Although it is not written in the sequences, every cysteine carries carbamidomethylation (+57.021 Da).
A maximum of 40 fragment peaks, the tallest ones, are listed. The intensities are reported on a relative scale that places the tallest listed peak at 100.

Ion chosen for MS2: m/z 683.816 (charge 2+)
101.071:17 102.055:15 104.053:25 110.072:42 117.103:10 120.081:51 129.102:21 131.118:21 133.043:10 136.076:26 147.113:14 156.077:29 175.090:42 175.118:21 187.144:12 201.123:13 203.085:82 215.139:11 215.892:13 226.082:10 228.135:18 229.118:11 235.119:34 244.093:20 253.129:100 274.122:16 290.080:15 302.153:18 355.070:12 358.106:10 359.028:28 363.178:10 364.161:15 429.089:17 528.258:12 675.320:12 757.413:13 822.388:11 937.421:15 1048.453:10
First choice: MAVQDFFFQPH, 99%
Chemical formula: C65H87N15O16S
Calculated mass: 1365.6176 Da
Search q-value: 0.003
From protein: NADH oxidase lateral transfer candidate/ CoA-disulfide reductase NAD(P)H (QR46_4660, A0A132NMW1)
Residues the ladder does not order: M1-A2, F8-Q9
Annotated peaks:
ion	m/z
y1 +H	156.077
y2 +P	253.129
y4 +FQ	528.258
y5 +F	675.320
y6 +F	822.388
y7 +D	937.421
b2 +MA	203.085
b3 +V	302.153
y2-H2O	235.119
y3-H2O	363.178
y3-NH3	364.161
y8-NH3	1048.453
a2	175.090
internal-VQ	228.135
internal-QD	244.093
Q immonium	101.071
M immonium	104.053
H immonium	110.072
F immonium	120.081

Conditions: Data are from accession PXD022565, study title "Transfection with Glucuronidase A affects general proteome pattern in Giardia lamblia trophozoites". Derived from Giardia duodenalis assemblage B. Recorded for this sample: strain: WBC6; material: trophozoites; genotype: wild type (untransfected); medium: modified TYI-S-33. The peptides result from digestion with trypsin. Acquisition details: instrument Q Exactive HF, fragmentation HCD.